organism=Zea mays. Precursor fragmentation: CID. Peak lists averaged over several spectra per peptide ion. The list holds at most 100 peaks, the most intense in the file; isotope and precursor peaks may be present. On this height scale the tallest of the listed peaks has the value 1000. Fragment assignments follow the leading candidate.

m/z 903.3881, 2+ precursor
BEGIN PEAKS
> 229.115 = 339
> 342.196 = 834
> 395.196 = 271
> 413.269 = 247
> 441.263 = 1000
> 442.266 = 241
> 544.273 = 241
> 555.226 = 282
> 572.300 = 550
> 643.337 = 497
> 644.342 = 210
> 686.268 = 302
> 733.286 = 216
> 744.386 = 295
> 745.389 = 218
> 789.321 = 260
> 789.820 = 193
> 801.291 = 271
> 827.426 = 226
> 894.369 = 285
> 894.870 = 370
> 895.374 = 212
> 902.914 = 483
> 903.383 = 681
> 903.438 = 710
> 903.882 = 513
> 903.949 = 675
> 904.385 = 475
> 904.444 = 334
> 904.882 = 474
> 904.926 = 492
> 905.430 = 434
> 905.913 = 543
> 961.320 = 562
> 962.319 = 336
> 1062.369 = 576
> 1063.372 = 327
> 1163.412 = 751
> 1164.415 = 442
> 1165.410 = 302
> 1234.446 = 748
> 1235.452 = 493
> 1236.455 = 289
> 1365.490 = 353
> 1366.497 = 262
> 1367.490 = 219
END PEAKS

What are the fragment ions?
395.196 = y3, 555.226 = y4, 686.268 = y5, 801.291 = y6, 961.320 = y7, 1062.369 = y8, 1163.412 = y9, 1234.446 = y10, 1365.490 = y11, 789.321 = y13++, 229.115 = b2, 342.196 = b3, 441.263 = b4, 572.300 = b5, 643.337 = b6, 744.386 = b7, 827.426 = b8-H2O, 413.269 = a4, 894.369 = precursor-H2O++, 894.870 = precursor-NH3++, 903.383 = precursor++, 442.266 = b4 13C, 644.342 = b6 13C, 745.389 = b7 13C, 789.820 = y13++ 13C, 895.374 = precursor-NH3++ 13C, 903.882 = precursor++ 13C, 904.385 = precursor++ 13C2, 904.882 = precursor++ 13C3, 962.319 = y7 13C, 1063.372 = y8 13C, 1164.415 = y9 13C, 1165.410 = y9 13C2, 1235.452 = y10 13C, 1236.455 = y10 13C2, 1366.497 = y11 13C, 1367.490 = y11 13C2

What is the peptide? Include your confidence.
EVIVMATTC[+57.0215]DMC[+57.0215]GYR [near certain, 99%]

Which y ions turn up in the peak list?
y3, y4, y5, y6, y7, y8, y9, y10, y11 and y13.

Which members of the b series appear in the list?
b2, b3, b4, b5, b6 and b7.